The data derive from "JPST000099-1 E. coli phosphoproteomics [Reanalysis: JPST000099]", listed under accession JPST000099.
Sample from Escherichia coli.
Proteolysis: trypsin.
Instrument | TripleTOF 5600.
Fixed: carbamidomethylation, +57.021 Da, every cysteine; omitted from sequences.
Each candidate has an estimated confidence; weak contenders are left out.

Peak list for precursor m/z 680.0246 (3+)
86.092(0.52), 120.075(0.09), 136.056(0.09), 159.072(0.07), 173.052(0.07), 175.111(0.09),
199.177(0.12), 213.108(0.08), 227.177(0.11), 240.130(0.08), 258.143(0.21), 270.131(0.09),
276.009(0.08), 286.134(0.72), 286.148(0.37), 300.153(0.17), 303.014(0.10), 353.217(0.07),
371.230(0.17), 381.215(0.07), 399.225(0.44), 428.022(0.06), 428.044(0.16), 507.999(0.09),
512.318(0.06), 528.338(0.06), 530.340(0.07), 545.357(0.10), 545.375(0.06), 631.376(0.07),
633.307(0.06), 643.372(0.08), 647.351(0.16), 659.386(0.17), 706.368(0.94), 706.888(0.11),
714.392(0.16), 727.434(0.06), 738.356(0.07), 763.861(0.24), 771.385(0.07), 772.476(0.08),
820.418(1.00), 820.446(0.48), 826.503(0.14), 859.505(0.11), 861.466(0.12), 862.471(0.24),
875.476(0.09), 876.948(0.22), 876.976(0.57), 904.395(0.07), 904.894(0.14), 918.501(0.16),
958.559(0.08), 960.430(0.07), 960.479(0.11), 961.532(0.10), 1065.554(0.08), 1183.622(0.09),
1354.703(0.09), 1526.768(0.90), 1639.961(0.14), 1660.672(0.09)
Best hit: GDIIIDGGNTFFQDTIRR (confidence 90%)
Modified residues: none; Elemental formula: C89H140N26O29; Calculated monoisotopic mass: 2037.0280 Da; Intensity explained: 41%; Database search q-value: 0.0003; Protein match: 6-phosphogluconate dehydrogenase, decarboxylating (gnd, P00350)
Peak labels: a3 = 258.143 | a4 = 371.230 | b4-H2O = 381.215 | b4 = 399.225 | b5 = 512.318 | y4-NH3 = 528.338 | y4 = 545.357 | y12^2 = 706.368 | y13^2 = 763.861 | y14^2 = 820.418 | y15^2 = 876.948 | y7-NH3 = 918.501 | y8-NH3 = 1065.554 | y9 = 1183.622 | y11 = 1354.703 | y13 = 1526.768